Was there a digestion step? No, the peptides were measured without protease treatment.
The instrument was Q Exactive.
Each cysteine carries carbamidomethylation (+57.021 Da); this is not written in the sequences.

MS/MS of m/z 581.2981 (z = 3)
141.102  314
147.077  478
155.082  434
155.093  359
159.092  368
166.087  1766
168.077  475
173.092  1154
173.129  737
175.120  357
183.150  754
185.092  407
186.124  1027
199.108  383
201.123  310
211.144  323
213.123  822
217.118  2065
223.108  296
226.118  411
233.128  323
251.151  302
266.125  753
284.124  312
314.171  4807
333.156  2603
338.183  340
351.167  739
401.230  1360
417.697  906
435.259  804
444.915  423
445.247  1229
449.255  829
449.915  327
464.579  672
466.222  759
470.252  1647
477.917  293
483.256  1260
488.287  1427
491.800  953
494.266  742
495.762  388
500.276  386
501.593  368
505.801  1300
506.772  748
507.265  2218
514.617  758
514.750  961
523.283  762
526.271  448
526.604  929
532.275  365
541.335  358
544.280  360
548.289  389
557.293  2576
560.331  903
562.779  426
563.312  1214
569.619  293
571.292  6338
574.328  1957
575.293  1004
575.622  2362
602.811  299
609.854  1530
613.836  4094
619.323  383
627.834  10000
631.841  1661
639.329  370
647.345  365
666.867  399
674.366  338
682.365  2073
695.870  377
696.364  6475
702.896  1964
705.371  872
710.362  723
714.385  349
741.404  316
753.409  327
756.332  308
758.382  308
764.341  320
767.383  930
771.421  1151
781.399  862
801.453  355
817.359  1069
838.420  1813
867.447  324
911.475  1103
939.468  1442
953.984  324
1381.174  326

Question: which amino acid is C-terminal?
Phenylalanine [F].

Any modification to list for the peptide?
The answer is no.

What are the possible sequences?
1. EDRRYNPPIIHQGF, 0.99

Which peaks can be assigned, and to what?
166.09 -> y1 | 223.11 -> y2 | 333.16 -> y3-H2O | 351.17 -> y3 | 417.70 -> b6^2 | 466.22 -> b7^2 | 514.75 -> b8^2 | 562.78 -> b9-NH3^2 | 571.29 -> b9^2 | 575.29 -> prec-H2O^3 | 575.62 -> prec-NH3^3 | 619.32 -> b10-NH3^2 | 627.83 -> b10^2 | 696.36 -> b11^2 | 817.36 -> b6-NH3

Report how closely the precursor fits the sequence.
Theoretical m/z 581.2971; mass error +1.6 ppm.

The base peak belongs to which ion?
m/z 627.834 is due to b10^2, that is, the first 10 residues (EDRRYNPPII), charge 2+.

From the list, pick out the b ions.
b6, b7, b8, b9, b10 and b11.